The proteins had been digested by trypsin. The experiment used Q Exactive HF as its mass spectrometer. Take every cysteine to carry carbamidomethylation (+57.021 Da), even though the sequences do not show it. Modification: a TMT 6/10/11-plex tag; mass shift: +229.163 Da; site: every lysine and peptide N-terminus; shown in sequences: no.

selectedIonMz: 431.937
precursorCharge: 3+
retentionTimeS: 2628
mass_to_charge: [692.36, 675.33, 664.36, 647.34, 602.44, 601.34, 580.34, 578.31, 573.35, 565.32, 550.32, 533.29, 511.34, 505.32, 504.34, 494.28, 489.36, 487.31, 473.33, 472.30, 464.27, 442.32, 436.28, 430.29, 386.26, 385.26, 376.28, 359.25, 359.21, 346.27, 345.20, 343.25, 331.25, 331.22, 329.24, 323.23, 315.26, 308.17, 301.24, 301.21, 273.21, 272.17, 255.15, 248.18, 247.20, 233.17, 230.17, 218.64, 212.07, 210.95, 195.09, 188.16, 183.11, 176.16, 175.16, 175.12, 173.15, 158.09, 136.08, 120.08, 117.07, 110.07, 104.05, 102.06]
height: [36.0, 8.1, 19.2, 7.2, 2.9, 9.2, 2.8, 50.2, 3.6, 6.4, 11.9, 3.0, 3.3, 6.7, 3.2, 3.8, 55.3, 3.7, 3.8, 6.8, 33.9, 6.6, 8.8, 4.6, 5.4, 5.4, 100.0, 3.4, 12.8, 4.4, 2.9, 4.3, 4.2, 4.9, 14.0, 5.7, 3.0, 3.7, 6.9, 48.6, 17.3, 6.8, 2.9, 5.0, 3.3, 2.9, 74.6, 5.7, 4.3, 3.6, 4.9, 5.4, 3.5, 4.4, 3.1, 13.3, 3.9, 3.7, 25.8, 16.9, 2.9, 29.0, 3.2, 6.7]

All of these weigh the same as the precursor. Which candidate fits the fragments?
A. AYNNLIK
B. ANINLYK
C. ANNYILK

(A)
A count of matched b and y ions gives 7 for A, 2 for B and 5 for C.

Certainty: 98%
Assignments: 136.08: immonium Y, 230.17: intact tag, 273.21: a1, 301.21: b1, 359.25: y1-NH3, 376.28: y1, 436.28: a2, 464.27: b2, 489.36: y2, 550.32: a3, 578.31: b3, 602.44: y3, 664.36: a4, 675.33: b4-NH3, 692.36: b4